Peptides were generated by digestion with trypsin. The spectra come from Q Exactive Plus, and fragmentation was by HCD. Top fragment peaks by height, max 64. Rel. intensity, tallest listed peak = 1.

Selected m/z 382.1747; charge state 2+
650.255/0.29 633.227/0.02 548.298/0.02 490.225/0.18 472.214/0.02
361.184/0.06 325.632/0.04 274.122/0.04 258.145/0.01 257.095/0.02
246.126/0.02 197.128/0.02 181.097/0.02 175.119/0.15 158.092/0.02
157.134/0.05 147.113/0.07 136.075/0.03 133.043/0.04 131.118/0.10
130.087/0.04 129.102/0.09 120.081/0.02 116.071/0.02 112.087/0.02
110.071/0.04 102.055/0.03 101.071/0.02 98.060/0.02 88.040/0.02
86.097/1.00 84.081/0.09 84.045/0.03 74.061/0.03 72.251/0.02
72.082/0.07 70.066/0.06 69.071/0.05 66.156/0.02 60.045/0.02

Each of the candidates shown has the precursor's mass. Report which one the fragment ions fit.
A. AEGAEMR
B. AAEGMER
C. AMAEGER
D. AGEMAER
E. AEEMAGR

The peptide is AMAEGER (C). Series b and y, matched ions: 1 for A, 1 for B, 4 for C, 1 for D and 1 for E.

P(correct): 85%
Peak assignments:
y4: 490.225
y1: 175.119
y3: 361.184
b3: 274.122
immonium E: 102.055
immonium E-H2O: 84.045
y1-NH3: 158.092
a3: 246.126
immonium R-NH3: 112.087
y4-H2O: 472.214